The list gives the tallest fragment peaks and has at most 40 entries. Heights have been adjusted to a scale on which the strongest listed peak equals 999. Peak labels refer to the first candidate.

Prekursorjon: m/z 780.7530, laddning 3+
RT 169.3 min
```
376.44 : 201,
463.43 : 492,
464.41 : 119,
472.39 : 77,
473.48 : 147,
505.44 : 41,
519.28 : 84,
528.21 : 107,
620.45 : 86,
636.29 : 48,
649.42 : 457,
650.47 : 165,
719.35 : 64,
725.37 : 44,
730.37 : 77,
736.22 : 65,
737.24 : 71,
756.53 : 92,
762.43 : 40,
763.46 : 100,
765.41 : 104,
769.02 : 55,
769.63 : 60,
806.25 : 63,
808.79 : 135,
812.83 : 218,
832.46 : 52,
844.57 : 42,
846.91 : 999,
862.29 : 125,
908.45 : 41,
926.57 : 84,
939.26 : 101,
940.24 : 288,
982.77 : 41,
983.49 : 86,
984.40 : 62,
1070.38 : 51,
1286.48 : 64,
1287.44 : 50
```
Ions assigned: y1 (376.44), y2 (463.43), y3 (649.42), y4 (812.83), y5 (926.57), y6(2+) (528.21), y11(2+) (806.25), b7 (730.37), b9(2+) (473.48), b15(2+) (846.91), b17(2+) (983.49), y2 isotope (464.41), y3 isotope (650.47)
Match: ILLDAGFTNELVQNYWSK(+229.16)
Conf.: highly likely
Mods: a TMT 6/10/11-plex tag on K18
Formula: C106[13C]4H167N24[15N]O31
Calculated monoisotopic mass: 2339.2364 Da
Precursor error: +0.3 ppm
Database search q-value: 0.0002
Protein: Voltage-dependent calcium channel subunit alpha-2/delta-1 (Cacna2d1, O08532)
Precursor neutral mass: 2339.237 Da

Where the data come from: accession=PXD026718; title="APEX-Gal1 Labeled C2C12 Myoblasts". Material from Mus musculus was analysed. Sample conditions: strain: C2C12; material: myoblast cells; treatment: APEX-galectin-1 proximity labeling; extract: streptavidin enrichment of biotinylated proteins. The proteins underwent trypsin digestion. MS/MS on Orbitrap Fusion, fragmentation by CID. MS2 resolution: low (0.5 m/z tolerance).